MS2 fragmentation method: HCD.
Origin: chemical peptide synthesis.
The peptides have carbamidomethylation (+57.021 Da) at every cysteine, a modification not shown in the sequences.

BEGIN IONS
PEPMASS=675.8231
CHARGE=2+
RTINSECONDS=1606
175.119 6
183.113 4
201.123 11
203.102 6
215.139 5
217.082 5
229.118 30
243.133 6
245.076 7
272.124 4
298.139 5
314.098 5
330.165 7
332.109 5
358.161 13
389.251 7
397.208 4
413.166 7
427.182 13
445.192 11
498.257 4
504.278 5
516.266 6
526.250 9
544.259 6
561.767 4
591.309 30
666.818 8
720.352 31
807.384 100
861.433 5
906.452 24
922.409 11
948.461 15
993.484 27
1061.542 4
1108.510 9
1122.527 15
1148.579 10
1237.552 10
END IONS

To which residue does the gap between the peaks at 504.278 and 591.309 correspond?
Observed difference: 87.031. Matching residue: serine (S). Residue mass: 87.032.

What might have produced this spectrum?
LDESVSESDTIR
Chance of being right: 99%
Other candidates: -

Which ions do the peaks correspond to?
y(1) 175.119
a(2) 201.123
internal TI 215.139
internal ES 217.082
b(2) 229.118
internal DE 245.076
internal DES-H2O 314.098
a(3) 330.165
internal DES 332.109
b(3) 358.161
y(3) 389.251
b(4)-H2O 427.182
b(4) 445.192
y(4) 504.278
a(5) 516.266
b(5)-H2O 526.250
b(5) 544.259
y(10)^2 561.767
y(5) 591.309
precursor-H2O^2 666.818
y(6) 720.352
y(7) 807.384
y(8) 906.452
y(9) 993.484
y(10) 1122.527
y(11) 1237.552

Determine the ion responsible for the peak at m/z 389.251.
The ion y(3) gives the peak at m/z 389.251; it corresponds to the last 3 residues (TIR), charge 1+.

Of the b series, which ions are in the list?
b2, b3, b4 and b5.

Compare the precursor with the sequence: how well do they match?
The deviation from the calculated m/z of 675.8228 is +0.4 ppm.